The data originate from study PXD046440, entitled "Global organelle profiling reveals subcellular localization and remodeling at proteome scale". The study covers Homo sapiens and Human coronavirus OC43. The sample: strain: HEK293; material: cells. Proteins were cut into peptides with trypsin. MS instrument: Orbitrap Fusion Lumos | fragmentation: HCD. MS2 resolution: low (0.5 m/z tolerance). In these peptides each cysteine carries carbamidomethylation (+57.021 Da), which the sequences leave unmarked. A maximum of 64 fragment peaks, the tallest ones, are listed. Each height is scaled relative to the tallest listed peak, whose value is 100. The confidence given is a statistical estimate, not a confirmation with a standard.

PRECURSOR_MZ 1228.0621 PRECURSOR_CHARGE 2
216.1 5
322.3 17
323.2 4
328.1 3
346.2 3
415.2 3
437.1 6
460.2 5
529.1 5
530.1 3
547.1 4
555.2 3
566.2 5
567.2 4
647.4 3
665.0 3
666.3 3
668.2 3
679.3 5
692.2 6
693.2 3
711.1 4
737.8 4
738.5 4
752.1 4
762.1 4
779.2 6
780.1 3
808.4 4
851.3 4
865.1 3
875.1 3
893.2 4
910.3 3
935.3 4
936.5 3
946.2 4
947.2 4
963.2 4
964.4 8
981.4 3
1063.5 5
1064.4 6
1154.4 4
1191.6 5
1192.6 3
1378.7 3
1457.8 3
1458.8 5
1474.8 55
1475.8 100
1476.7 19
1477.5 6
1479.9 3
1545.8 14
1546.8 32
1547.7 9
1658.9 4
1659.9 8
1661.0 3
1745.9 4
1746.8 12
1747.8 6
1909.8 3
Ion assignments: y2 (322.3) | y3 (437.1) | y4 (566.2) | y5 (679.3) | y8 (1063.5) | y9 (1191.6) | y11 (1474.8) | y11++ (737.8) | y12 (1545.8) | y13 (1658.9) | y14 (1745.9) | b2 (216.1) | b4 (460.2) | b5 (547.1) | b8 (910.3) | b9 (981.4) | y11-NH3 (1457.8) | b3-NH3 (328.1) | b5-H2O (529.1) | b6-H2O (692.2) | b7-H2O (779.2) | b8-NH3 (893.2) | b9-NH3 (964.4) | b7-H2O M+1 (780.1) | y9 M+1 (1192.6)
Peptide candidates:
1) NTEDSYSLAPWQQQQIEDFR (99%)
PTMs: none
Calculated monoisotopic mass: 2454.1088 Da
Precursor error: +0.4 ppm
Share of listed intensity explained: 38%
Bond coverage: 13 of 19
Protein's organism: Homo sapiens
Precursor neutral mass: 2454.110 Da
Residues the ladder does not order: N1-T2, E3-D4, P10-W11, F19-R20